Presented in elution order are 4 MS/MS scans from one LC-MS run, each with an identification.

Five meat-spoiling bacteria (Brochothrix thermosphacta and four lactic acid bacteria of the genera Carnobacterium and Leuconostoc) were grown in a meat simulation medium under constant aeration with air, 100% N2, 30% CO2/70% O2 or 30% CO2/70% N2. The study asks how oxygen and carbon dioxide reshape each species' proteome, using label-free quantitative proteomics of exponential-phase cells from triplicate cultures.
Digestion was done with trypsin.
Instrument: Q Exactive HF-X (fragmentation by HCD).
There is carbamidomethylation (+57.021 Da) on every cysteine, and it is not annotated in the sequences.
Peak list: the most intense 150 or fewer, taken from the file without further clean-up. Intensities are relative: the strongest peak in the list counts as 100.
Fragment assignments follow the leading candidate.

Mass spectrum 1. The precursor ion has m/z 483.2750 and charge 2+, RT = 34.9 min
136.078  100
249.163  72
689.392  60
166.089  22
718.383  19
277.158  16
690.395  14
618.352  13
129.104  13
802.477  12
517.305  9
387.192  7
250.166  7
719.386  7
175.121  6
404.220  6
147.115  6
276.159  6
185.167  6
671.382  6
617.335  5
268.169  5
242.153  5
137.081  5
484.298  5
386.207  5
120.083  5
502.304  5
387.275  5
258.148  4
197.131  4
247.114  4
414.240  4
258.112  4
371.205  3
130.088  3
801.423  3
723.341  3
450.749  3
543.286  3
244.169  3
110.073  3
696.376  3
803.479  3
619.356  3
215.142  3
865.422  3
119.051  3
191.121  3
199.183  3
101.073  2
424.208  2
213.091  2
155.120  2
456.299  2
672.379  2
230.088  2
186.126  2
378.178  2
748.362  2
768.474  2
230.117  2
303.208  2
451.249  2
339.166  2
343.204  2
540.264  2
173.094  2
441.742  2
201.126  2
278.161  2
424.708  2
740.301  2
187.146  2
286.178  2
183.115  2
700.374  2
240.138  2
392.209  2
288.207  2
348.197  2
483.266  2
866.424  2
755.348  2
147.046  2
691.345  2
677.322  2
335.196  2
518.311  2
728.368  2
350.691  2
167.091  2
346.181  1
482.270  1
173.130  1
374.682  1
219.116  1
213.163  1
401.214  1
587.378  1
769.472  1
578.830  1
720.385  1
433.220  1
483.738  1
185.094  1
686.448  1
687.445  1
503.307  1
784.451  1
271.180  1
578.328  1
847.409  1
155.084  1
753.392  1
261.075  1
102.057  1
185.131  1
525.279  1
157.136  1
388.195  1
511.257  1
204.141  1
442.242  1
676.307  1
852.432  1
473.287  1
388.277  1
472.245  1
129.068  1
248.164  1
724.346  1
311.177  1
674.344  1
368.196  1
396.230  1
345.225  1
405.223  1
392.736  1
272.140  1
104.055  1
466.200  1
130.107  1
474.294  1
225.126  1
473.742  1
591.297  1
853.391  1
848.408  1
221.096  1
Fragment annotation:
ion	m/z
y1	147.115
y2	276.159
y3	404.220
y4	517.305
y5	618.352
y6	689.392
y7	802.477
b2	277.158
b3	348.197
y1-H2O	129.104
y1-NH3	130.088
y2-H2O	258.148
y3-H2O	386.207
y3-NH3	387.192
y6-H2O	671.382
y7-H2O++	392.736
b7-H2O	801.423
a2	249.163
int. AT-H2O	155.084
int. LA-CO	157.136
int. AT	173.094
int. LA	185.131
int. TL-CO	187.146
int. TL-H2O	197.131
int. TL	215.142
int. QE-CO	230.117
int. LQ	242.153
int. QE	258.112
int. LAT-H2O	268.169
int. LAT	286.178
int. TLQ	343.204
int. ATLQ	414.240
int. TLQE	472.245
imm(Q)	101.073
imm(E)	102.057
imm(Y)	136.078
y1-H2O 13C	130.107
imm(Y) 13C	137.081
a2 13C	250.166
b2 13C	278.161
y3-NH3 13C	388.195
y3 13C	405.223
y4 13C	518.311
y5 13C	619.356
y6-H2O 13C	672.379
y6 13C	690.395
y7 13C	803.479
Candidates:
#1 YLATLQEK (prob. 99%)
Elemental formula: C44H72N10O14 | Error: +12.9 ppm | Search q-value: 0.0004
Another precursor seems to contribute: VM[+15.9949]TDDVIR, 2+, precursor 482.75. Ions: y1 175.121, b2 247.114, y2 288.207, y3 387.275, y4 502.304, y5 617.335, y6 718.383, y7 865.422

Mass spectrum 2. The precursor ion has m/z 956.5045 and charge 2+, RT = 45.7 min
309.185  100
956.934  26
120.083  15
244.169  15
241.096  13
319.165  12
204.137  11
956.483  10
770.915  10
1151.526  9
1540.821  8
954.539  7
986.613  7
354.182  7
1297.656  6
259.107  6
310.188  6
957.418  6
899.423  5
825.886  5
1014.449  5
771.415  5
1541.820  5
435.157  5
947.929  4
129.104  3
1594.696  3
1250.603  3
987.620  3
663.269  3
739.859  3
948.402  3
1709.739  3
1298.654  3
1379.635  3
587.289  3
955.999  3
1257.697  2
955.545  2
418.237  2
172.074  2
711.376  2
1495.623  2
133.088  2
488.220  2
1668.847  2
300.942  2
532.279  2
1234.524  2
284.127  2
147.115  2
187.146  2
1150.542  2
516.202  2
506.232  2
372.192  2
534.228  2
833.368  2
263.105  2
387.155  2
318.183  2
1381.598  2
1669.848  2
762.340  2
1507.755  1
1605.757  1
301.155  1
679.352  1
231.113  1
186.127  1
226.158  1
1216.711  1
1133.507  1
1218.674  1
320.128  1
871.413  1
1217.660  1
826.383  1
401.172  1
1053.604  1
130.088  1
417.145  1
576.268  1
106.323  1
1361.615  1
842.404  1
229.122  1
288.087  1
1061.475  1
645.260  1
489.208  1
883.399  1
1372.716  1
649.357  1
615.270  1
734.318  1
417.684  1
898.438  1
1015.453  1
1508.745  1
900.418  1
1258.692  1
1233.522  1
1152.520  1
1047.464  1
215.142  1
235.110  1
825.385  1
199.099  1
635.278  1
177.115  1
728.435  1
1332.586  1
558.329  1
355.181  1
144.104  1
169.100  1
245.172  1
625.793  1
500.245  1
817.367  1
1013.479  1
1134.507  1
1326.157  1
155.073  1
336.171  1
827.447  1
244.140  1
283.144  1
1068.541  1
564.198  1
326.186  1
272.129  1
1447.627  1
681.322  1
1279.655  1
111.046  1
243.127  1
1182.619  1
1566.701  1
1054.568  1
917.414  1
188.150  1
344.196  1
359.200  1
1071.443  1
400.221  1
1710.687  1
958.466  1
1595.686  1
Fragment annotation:
ion	m/z
y1	147.115
y2	244.169
y3	359.200
y5	558.329
y7	728.435
y9	954.539
y10	1053.604
y12	1257.697
y15	1540.821
y15++	770.915
b2	172.074
b3	259.107
b4	372.192
b17	1668.847
y1-H2O	129.104
y1-NH3	130.088
y2-H2O	226.158
b3-H2O	241.096
b4-H2O	354.182
a3	231.113
a4	344.196
int. PAD	284.127
int. PADGF	488.220
int. PADGFV	587.289
imm(F)	120.083
y2 13C	245.172
y15++ 13C	771.415
y9 13C	955.545
y12 13C	1258.692
y15 13C	1541.820
b17 13C	1669.848
Candidates:
#1 NGSIPADGFVPEGLAKDPK (prob. 90%)
Elemental formula: C85H134N22O28 | Error: +10.8 ppm | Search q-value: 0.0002
Another precursor seems to contribute: FDGDVEVHDGYFNVNGK, 2+, precursor 956.44. Ions: y2 204.137, b2 263.105, y3 318.183, b3 320.128, b4 435.157, b5 534.228, b6 663.269, b7 762.340, y9 1013.479, y10 1150.542, b11 1234.524, b13 1495.623, b14 1594.696

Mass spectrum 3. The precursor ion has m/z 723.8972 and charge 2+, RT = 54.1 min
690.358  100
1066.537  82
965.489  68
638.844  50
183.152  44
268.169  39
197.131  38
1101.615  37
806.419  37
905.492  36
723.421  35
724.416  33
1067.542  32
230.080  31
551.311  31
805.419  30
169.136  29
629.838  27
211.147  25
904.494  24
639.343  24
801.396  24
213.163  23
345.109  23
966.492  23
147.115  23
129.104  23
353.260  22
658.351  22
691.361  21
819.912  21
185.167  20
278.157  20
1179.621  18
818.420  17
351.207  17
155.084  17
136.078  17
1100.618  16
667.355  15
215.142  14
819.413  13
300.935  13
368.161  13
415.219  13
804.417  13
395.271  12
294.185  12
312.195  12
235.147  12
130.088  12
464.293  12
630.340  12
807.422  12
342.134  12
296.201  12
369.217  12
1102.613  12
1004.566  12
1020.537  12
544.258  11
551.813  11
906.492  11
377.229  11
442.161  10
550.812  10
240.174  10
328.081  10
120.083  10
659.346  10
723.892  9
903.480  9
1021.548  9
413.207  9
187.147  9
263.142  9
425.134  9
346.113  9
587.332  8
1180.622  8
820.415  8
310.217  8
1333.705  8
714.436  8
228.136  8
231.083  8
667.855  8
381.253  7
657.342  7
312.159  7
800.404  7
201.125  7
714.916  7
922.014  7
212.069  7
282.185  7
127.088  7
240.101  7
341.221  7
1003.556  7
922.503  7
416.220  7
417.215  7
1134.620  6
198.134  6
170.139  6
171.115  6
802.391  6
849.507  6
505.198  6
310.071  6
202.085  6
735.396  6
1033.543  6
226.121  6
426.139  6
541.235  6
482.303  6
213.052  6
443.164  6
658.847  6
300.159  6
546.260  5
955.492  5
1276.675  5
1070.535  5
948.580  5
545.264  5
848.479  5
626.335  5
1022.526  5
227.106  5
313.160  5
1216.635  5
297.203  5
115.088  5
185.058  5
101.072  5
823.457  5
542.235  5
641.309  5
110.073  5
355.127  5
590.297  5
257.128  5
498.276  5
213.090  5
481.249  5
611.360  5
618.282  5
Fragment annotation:
ion	m/z
y1	147.115
y2	278.157
y3	377.229
y6	690.358
y7	818.420
y8	965.489
y9	1066.537
y10	1179.621
y11	1276.675
y11++	638.844
y12	1333.705
y12++	667.355
b2	171.115
b3	268.169
b4	381.253
b5	482.303
y1-H2O	129.104
y1-NH3	130.088
y7-H2O	800.404
y7-NH3	801.396
y11-H2O++	629.838
y12-H2O++	658.351
b5-H2O	464.293
b6-H2O	611.360
a3	240.174
a4	353.260
prec++	723.892
int. PLT-H2O	294.185
int. PLT	312.195
int. GPLT	369.217
int. PSEV	413.207
imm(Q)	101.072
imm(F)	120.083
y11-H2O++ 13C	630.340
y11++ 13C	639.343
y12-H2O++ 13C	658.847
y12++ 13C	667.855
y6 13C	691.361
y8 13C	966.492
y9 13C	1067.542
y10 13C	1180.622
Candidates:
#1 IGPLTFQPSEVMK (prob. 99%)
Elemental formula: C66H107N15O19S | Error: +14.5 ppm | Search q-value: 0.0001
Another precursor seems to contribute: DNDPVVFLEHMK, 2+, precursor 722.36. Ions: b2 230.080, b3 345.109, y3 415.219, b4 442.161, b5 541.235, y4 544.258, y6 804.417

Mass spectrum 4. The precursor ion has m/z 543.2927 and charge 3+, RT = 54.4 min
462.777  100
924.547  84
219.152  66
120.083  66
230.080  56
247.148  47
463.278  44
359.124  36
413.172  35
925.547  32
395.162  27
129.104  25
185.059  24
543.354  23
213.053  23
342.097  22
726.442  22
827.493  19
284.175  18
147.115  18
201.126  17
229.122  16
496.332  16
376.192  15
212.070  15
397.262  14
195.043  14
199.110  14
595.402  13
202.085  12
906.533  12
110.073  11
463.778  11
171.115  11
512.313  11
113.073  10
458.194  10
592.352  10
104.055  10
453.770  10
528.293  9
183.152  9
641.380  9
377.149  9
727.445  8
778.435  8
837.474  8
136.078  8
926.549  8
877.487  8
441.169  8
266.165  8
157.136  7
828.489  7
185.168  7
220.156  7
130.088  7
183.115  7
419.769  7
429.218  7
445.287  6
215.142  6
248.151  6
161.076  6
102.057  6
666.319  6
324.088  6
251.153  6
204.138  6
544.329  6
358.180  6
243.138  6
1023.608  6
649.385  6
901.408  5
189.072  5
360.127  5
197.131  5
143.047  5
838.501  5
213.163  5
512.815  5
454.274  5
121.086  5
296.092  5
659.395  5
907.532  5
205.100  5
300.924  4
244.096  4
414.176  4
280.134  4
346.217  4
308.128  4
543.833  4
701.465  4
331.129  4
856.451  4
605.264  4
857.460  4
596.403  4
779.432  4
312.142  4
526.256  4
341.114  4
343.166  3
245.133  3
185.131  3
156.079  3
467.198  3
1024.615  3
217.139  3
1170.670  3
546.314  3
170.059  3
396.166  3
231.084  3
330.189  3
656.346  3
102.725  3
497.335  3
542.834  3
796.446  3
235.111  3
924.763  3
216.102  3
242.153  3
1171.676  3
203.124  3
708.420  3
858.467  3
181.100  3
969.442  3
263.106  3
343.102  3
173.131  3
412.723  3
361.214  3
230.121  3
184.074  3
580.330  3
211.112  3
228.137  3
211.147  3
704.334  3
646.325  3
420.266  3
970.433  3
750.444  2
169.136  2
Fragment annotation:
ion	m/z
y1	147.115
y2	284.175
y3	397.262
y4	496.332
y5	595.402
y6	726.442
y7	827.493
y8	924.547
y8++	462.777
y9	1023.608
y9++	512.313
b2	230.080
b3	359.124
b4	458.194
b5	605.264
b6	704.334
y1-H2O	129.104
y1-NH3	130.088
y2-H2O	266.165
y8-H2O	906.533
y8-H2O++	453.770
b2-H2O	212.070
b2-NH3	213.053
b3-H2O	341.114
b3-NH3	342.097
b4-NH3	441.169
a2	202.085
a3	331.129
int. VP-CO	169.136
int. PT-CO	171.115
int. PT-H2O	181.100
int. VL-CO	185.168
int. VP	197.131
int. PT	199.110
int. EV-CO	201.126
int. EV-H2O	211.112
int. VL	213.163
int. NE-CO	216.102
int. VF-CO	219.152
int. EV	229.122
int. NE	244.096
int. VF	247.148
int. LH	251.153
int. MVV	330.189
int. NEV	343.166
int. VFV	346.217
int. EVF-H2O	358.180
int. EVF	376.192
int. PTMVV	528.293
int. PTMVVL	641.380
imm(E)	102.057
imm(M)	104.055
imm(H)	110.073
imm(F)	120.083
imm(F) 13C	121.086
int. VF-CO 13C	220.156
b2 13C	231.084
int. VF 13C	248.151
b3-NH3 13C	343.102
b3 13C	360.127
y8-H2O++ 13C	454.274
y8++ 13C	463.278
y8++ 13C2	463.778
y4 13C	497.335
y9++ 13C	512.815
y5 13C	596.403
y6 13C	727.445
y8-H2O 13C	907.532
y8 13C	925.547
y8 13C2	926.549
y9 13C	1024.615
Candidates:
#1 DNEVFVPTMVVLHK (prob. 90%)
Elemental formula: C74H118N18O21S | Error: +7.6 ppm | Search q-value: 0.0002